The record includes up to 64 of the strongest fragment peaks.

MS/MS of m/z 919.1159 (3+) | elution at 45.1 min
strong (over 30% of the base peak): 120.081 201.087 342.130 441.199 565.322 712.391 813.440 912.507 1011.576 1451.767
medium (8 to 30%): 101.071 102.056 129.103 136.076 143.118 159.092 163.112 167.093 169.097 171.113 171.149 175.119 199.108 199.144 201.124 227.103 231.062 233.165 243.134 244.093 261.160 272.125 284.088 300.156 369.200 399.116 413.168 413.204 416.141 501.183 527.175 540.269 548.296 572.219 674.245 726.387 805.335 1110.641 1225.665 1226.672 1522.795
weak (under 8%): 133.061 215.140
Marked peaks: 342.130 [internal-PED]; 912.507 [y7]; 565.322 [y4]; 813.440 [y6]; 1451.767 [y12]; 1011.576 [y8]; 120.081 [imm F]; 441.199 [internal-PEDV]; 712.391 [y5]; 201.087 [internal-AE]; 102.056 [a1]; 175.119 [y1]; 399.116 [b4-H2O]; 674.245 [b6-H2O]; 527.175 [b5-H2O]; 244.093 [internal-DQ]; 284.088 [b3-H2O]; 227.103 [internal-PE]; 416.141 [internal-GDDQ]; 540.269 [internal-PEDVV]; 243.134 [internal-LE]; 171.113 [internal-VA]; 413.168 [internal-APED]; 272.125 [internal-AEA]; 300.156 [internal-EVA]; 199.144 [internal-VV]; 1110.641 [y9]; 369.200 [y2]; 201.124 [internal-VT]; 199.108 [internal-PE-CO]; 726.387 [y12^2+]; 548.296 [y4-NH3]; 169.097 [internal-AP]; 233.165 [internal-FL-CO]; 1522.795 [y13]; 101.071 [imm Q]; 1226.672 [y10 13C]; 171.149 [internal-VV-CO]; 261.160 [internal-FL]; 1225.665 [y10]; 805.335 [b7]; 143.118 [internal-VA-CO]; 231.062 [internal-DD]; 215.140 [internal-LE-CO]
First choice: EGDDQFLEVAEAPEDVVVTFPVH[Carbamidomethyl]R (very likely, 90%)
Modifications: carbamidomethylation on H23
Theoretical neutral mass: 2754.3137 Da
Mass error: +4.4 ppm
Backbone bonds with an ion: 12 of 23
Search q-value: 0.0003
Neutral mass: 2754.326 Da

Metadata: Sample species: Equus caballus. Recorded for this sample: material: synovial fluid; extract: native (no depletion). Protein cleavage by trypsin. Instrument = Q Exactive.